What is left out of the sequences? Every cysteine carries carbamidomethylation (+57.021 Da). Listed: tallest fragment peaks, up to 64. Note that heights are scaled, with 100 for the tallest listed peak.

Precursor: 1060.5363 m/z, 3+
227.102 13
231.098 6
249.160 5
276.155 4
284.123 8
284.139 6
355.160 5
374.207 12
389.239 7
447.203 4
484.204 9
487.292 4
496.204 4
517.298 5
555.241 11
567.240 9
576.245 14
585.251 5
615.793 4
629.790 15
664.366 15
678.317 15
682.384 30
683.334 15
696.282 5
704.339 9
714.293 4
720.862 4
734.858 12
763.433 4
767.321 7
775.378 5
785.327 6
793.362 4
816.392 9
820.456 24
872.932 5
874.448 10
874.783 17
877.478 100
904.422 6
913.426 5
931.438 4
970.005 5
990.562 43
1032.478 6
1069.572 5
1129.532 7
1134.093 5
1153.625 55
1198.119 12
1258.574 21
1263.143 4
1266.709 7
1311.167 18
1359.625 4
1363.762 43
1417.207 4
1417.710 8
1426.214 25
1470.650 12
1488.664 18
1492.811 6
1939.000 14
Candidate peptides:
  (carb)-QRETPEGAEAKPWYEPIYLGGVFQLEK isolated at M+1 | fairly high
Share of listed intensity explained: 68% | Taxon: Homo sapiens
Ion assignments: 276.16 = y2, 389.24 = y3, 517.30 = y4, 664.37 = y5, 763.43 = y6, 820.46 = y7, 877.48 = y8, 990.56 = y9, 1153.63 = y10, 1266.71 = y11, 1363.76 = y12, 682.38 = y12²⁺, 1492.81 = y13, 1939.00 = y16, 970.01 = y16²⁺, 1069.57 = y18²⁺, 1134.09 = y19²⁺, 1198.12 = y21²⁺, 1311.17 = y23²⁺, 1426.21 = y25²⁺, 1417.21 = y25-H2O²⁺, 1417.71 = y25-NH3²⁺, 227.10 = internal-PE, 231.10 = internal-ET, 284.12 = internal-PEG, 284.14 = internal-PW, 355.16 = internal-PEGA, 374.21 = internal-PIY, 447.20 = internal-PWY, 484.20 = internal-PEGAE, 487.29 = internal-PIYL, 555.24 = internal-PEGAEA, 576.25 = internal-PWYE

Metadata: Derived from Homo sapiens. Fragmentation technique: HCD.